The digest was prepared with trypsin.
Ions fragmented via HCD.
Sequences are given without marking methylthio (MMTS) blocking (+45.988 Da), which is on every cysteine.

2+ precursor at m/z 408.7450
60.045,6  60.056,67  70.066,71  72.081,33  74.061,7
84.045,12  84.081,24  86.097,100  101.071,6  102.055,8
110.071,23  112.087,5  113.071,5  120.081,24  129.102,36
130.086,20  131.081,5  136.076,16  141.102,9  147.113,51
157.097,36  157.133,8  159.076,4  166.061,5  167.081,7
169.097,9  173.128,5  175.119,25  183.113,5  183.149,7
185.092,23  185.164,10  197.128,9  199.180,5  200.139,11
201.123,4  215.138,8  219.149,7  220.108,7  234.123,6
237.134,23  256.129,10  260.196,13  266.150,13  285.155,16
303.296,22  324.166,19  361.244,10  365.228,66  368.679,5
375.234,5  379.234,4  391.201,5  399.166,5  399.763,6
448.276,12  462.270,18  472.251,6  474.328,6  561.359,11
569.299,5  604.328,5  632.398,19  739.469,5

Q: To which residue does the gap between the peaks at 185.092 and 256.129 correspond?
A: Peak-to-peak difference 71.037; matches alanine (A), residue mass 71.037.

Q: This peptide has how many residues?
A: 8 residues.

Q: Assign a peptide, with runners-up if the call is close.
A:
1) SPALSTLK (confidence 99%)

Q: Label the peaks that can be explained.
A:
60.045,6[a1]  60.056,67[?]  70.066,71[imm(P)]  72.081,33[?]  74.061,7[imm(T)]
84.045,12[?]  84.081,24[imm(K-NH3)]  86.097,100[imm(L/I)]  101.071,6[?]  102.055,8[?]
110.071,23[?]  112.087,5[?]  113.071,5[?]  120.081,24[?]  129.102,36[y1-H2O]
130.086,20[y1-NH3]  131.081,5[?]  136.076,16[?]  141.102,9[internal-PA-CO]  147.113,51[y1]
157.097,36[a2]  157.133,8[?]  159.076,4[?]  166.061,5[?]  167.081,7[b2-H2O]
169.097,9[internal-PA]  173.128,5[internal-LS-CO]  175.119,25[?]  183.113,5[internal-LS-H2O]  183.149,7[?]
185.092,23[b2]  185.164,10[?]  197.128,9[internal-TL-H2O]  199.180,5[?]  200.139,11[?]
201.123,4[internal-LS]  215.138,8[internal-TL]  219.149,7[?]  220.108,7[?]  234.123,6[?]
237.134,23[?]  256.129,10[b3]  260.196,13[y2]  266.150,13[?]  285.155,16[?]
303.296,22[?]  324.166,19[?]  361.244,10[y3]  365.228,66[y7++]  368.679,5[?]
375.234,5[?]  379.234,4[?]  391.201,5[?]  399.166,5[?]  399.763,6[?]
448.276,12[y4]  462.270,18[?]  472.251,6[?]  474.328,6[?]  561.359,11[y5]
569.299,5[?]  604.328,5[?]  632.398,19[y6]  739.469,5[?]

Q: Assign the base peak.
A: m/z: 86.097 | Ion: imm(L/I) | Description: the immonium ion of leucine or isoleucine

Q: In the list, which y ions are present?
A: y1, y2, y3, y4, y5, y6 and y7.